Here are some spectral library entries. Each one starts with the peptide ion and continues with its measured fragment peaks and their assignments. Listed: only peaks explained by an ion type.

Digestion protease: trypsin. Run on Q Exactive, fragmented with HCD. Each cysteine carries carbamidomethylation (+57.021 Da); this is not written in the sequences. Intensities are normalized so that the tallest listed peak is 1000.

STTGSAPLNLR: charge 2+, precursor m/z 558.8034
- (928.525 339) y9
- (827.474 454) y8
- (770.454 281) y7
- (715.358 145) b8
- (683.421 290) y6
- (612.381 906) y5
- (549.796 140) p-H2O 2+
- (515.295 134) y10 2+
- (455.758 201) y9-H2O 2+
- (341.218 366) internal-LNL
- (306.694 127) y5 2+
- (272.125 198) b3-H2O
- (189.087 220) b2
- (175.119 428) y1
- (171.076 178) b2-H2O
- (161.092 248) a2
- (86.097 1000) immonium L/I
Posterior probability: 0.99

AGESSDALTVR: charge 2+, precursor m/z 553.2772
- (1034.510 111) y10
- (977.490 100) y9
- (848.446 1000) y8
- (830.433 62) y8-H2O
- (761.415 685) y7
- (743.403 34) y7-H2O
- (674.381 446) y6
- (559.356 482) y5
- (544.273 80) p-H2O 2+
- (508.751 74) y10-H2O 2+
- (488.321 303) y4
- (375.235 456) y3
- (345.140 83) b4
- (327.130 68) b4-H2O
- (274.188 121) y2
- (274.102 113) internal-GES
- (258.109 285) b3
- (256.093 34) internal-GES-H2O
- (230.113 83) a3
- (217.082 138) internal-ES
- (199.071 88) internal-ES-H2O
- (189.087 35) internal-ES-CO
- (187.071 321) internal-GE
- (175.119 202) y1
- (175.071 36) internal-SS
- (159.076 126) internal-GE-CO
- (129.066 568) b2
- (102.055 588) immonium E
- (101.071 166) a2
- (86.097 292) immonium L/I
- (84.045 116) immonium E-H2O
Posterior probability: 0.99